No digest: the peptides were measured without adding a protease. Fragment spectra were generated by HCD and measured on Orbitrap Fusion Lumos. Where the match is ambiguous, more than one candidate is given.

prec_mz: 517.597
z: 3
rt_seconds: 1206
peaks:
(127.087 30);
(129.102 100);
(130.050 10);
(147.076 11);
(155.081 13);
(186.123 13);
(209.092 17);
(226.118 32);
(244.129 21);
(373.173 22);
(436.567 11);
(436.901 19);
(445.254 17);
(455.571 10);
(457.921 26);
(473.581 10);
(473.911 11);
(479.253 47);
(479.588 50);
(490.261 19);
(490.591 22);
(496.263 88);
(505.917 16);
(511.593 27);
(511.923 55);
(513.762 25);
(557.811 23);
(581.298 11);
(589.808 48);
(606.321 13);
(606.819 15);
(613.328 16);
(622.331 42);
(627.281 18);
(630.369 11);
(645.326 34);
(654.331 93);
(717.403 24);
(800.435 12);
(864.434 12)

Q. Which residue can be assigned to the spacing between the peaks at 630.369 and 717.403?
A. With a residue mass of 87.032, serine (S) matches the gap of 87.034.

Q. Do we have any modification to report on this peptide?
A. Yes - oxidation on M6.

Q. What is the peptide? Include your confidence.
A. DKEWKM(+15.99)SGKARAQ, confident, 99%

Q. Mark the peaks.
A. y1-NH3 at 130.050, y1 at 147.076, b2-H2O at 226.118, b2 at 244.129, b3 at 373.173, y4 at 445.254, y12+++ at 479.253, y12+++ isotope at 479.588, precursor-CH4SO+++ at 496.263, precursor-H2O+++ at 511.593, precursor-NH3+++ at 511.923, y10-CH4SO++ at 557.811, y10-NH3++ at 581.298, y10++ at 589.808, y11-CH4SO++ at 622.331, y6 at 630.369, y11-H2O++ at 645.326, y11++ at 654.331, y7 at 717.403, y8-CH4SO at 800.435, y8 at 864.434